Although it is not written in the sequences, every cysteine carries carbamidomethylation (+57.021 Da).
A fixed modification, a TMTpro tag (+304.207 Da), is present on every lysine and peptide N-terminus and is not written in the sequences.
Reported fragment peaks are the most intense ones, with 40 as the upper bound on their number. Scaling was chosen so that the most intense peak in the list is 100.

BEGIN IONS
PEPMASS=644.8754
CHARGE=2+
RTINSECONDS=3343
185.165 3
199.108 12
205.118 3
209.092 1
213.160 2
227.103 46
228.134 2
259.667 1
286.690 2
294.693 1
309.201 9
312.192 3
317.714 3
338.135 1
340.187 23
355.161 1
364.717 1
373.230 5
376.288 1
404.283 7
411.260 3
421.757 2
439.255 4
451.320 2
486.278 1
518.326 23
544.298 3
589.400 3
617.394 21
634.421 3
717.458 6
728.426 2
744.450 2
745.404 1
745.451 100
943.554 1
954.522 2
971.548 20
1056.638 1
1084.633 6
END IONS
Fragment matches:
y2: 205.118
y5: 544.298
b1: 404.283
b2: 518.326
b3: 617.394
b4: 745.451
b6: 971.548
b7: 1084.633
b4-NH3: 728.426
b6-NH3: 954.522
a1: 376.288
a3: 589.400
a4: 717.458
a6: 943.554
a7: 1056.638
int. LV-CO: 185.165
int. PE-CO: 199.108
int. PE-H2O: 209.092
int. LV: 213.160
int. PE: 227.103
int. VQ: 228.134
int. PEL: 340.187
int. QPE: 355.161
int. PELV: 439.255
Peptide candidates:
1. VNVQPELVS	almost certain, 99%
Mods: only the fixed ones | Chemical formula: C51[13C]7H98N12[15N]2O18 | Calculated mass: 1287.7359 Da | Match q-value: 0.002 | Measured neutral mass: 1287.736 Da

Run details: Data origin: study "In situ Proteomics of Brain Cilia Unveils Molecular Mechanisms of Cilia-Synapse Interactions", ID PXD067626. Species sampled: Mus musculus. The sample: extract: streptavidin-enriched biotinylated proteins; fraction: fraction 4. Protein cleavage by trypsin. How were the ions fragmented? By HCD.